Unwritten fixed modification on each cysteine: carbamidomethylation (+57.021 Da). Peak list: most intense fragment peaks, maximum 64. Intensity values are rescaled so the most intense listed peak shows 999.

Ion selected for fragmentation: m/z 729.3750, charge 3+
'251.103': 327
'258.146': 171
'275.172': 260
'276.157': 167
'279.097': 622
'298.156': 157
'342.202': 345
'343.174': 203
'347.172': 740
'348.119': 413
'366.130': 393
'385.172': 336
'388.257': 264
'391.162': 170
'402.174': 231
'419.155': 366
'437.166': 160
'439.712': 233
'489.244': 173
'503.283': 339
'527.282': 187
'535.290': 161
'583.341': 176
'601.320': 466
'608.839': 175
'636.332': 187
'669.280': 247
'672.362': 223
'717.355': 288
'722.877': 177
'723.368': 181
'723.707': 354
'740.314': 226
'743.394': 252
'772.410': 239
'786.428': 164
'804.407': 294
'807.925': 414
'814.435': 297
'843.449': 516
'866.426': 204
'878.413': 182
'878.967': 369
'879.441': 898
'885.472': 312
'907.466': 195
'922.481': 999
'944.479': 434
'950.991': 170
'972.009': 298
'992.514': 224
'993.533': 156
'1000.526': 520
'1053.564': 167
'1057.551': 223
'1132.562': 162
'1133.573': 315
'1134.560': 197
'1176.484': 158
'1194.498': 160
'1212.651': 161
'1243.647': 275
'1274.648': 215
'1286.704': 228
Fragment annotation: no assignments
Peptide call: no confident match

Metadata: The sample was prepared from Myxococcus xanthus. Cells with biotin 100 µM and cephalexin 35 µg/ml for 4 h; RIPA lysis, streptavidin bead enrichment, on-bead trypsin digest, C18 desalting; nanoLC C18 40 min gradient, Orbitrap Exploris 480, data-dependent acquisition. Recorded for this sample: material: cells; treatment: biotin 100 µM and cephalexin 35 µg/ml; time: 4 h; medium: 1% CTT liquid medium; extract: streptavidin enrichment of biotinylated proteins, on-bead tryptic digest. Protein digestion was performed with trypsin. Instrument: Orbitrap Exploris 480 (fragmentation by HCD).